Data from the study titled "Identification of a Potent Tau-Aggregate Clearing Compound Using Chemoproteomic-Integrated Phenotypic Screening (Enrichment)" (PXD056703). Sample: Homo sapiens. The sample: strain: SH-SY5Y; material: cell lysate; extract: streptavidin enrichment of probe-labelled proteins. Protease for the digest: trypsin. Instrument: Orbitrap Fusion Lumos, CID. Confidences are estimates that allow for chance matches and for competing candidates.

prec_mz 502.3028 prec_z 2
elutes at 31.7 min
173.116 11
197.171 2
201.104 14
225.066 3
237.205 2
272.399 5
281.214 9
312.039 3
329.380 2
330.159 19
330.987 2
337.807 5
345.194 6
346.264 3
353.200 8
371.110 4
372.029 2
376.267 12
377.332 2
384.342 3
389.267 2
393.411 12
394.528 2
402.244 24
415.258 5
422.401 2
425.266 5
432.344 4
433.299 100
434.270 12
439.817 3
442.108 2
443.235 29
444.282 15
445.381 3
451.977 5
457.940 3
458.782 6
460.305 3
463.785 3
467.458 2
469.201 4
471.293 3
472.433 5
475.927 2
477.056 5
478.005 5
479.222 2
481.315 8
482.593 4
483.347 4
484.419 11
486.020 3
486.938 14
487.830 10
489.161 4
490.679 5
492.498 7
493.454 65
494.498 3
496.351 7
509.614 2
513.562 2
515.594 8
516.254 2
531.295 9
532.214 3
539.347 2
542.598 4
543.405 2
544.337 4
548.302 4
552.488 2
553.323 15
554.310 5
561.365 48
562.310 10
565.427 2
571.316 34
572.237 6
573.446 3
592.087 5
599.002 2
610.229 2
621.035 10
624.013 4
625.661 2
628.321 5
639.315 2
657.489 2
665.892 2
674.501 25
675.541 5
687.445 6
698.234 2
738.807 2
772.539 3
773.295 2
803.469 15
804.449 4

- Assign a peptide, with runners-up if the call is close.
  TVELQGK(tmt)
Conf.: almost certain, 98%

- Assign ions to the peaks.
  376.267 y1 +K(tmt); 433.299 y2 +G; 561.365 y3 +Q; 803.469 y5 +EL; 402.244 y5^2+; 330.159 b3 +TVE; 443.235 b4 +L; 571.316 b5 +Q; 628.321 b6 +G; 544.337 y3-17

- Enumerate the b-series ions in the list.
  b3, b4, b5 and b6.

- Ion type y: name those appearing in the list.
  y1, y2, y3 and y5.